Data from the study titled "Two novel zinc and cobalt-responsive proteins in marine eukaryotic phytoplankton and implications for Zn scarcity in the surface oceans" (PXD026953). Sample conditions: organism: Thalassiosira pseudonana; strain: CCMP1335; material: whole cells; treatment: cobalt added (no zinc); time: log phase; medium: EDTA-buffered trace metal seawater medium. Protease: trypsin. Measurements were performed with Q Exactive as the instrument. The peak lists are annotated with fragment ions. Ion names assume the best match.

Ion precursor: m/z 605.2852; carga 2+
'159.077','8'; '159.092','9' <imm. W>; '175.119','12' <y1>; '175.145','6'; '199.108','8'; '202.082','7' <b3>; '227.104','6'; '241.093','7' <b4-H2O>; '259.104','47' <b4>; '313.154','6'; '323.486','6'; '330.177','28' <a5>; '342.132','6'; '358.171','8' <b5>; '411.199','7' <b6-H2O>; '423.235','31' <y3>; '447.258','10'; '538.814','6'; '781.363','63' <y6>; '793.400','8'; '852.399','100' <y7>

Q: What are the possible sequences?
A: SGGGVAGWDTFR, secure

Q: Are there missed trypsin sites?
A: It has none.